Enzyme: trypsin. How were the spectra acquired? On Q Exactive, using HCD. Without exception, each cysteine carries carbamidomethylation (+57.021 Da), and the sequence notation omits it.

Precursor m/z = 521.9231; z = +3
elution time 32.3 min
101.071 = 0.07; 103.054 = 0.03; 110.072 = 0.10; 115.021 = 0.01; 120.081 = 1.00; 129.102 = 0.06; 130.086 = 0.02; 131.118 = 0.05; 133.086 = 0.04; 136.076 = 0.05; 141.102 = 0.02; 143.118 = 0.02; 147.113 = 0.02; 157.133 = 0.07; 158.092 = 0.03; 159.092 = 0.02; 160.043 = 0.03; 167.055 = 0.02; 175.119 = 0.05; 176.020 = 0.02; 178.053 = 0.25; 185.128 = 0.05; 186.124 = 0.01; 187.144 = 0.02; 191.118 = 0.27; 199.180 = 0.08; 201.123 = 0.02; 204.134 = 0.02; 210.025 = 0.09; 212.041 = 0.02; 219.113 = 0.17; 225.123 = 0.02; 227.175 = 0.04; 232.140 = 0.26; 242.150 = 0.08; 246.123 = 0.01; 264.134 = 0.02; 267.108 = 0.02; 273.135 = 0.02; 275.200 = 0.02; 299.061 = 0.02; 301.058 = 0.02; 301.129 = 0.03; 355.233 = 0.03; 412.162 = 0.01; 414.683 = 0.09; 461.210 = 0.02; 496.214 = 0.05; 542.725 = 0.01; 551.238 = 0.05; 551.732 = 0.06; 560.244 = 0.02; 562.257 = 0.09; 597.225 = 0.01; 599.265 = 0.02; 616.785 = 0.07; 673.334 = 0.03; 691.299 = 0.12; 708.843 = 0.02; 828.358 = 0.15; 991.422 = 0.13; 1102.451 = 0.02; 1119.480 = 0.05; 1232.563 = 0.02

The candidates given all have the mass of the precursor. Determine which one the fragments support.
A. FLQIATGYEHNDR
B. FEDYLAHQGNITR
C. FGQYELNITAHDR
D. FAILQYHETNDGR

Chosen: D (FAILQYHETNDGR).

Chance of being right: 99%
Marked peaks: [(175.119, "y1"), (232.140, "y2"), (461.210, "y4"), (562.257, "y5"), (691.299, "y6"), (828.358, "y7"), (414.683, "y7 2+"), (991.422, "y8"), (496.214, "y8 2+"), (1119.480, "y9"), (560.244, "y9 2+"), (1232.563, "y10"), (616.785, "y10 2+"), (673.334, "y11 2+"), (708.843, "y12 2+"), (219.113, "b2"), (158.092, "y1-NH3"), (1102.451, "y9-NH3"), (551.238, "y9-H2O 2+"), (551.732, "y9-NH3 2+"), (191.118, "a2"), (157.133, "AI-CO internal"), (185.128, "AI internal"), (199.180, "IL-CO internal"), (227.175, "IL internal"), (242.150, "LQ internal"), (267.108, "HE internal"), (273.135, "YH-CO internal"), (301.129, "YH internal"), (355.233, "ILQ internal"), (101.071, "immonium Q"), (110.072, "immonium H"), (120.081, "immonium F"), (136.076, "immonium Y")]